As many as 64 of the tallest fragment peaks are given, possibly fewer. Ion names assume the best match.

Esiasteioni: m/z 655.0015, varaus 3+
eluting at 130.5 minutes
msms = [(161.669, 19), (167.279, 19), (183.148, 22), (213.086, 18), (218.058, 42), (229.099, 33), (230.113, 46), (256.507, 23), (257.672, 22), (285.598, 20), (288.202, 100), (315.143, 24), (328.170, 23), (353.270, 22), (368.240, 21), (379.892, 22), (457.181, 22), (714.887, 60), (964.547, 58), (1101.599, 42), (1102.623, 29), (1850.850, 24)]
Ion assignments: 288.202 y2, 714.887 y12^2+, 964.547 y8, 218.058 b2, 1101.599 y9, 229.099 int(PM), 328.170 int(VPM)
Proposed peptide: GC[+57.0215]FAVPMVHSTFLIDLR (confidence 90%)
Chemical formula: C89H139N23O23S2; Share of listed intensity explained: 50%; Bond coverage: 5 of 16; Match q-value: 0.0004; From protein: Procollagen galactosyltransferase 1 (COLGALT1, Q8NBJ5); Organism: Homo sapiens; Precursor neutral mass: 1961.983 Da

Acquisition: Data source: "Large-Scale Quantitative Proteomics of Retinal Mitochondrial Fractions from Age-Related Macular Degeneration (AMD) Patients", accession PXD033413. Derived from Homo sapiens. Experimental condition: material: retinal pigment epithelium, organelle-enriched fraction; clinical group: no AMD (Minnesota Grading System stage 1). The proteins underwent trypsin digestion. Acquisition was done on Orbitrap Fusion Lumos.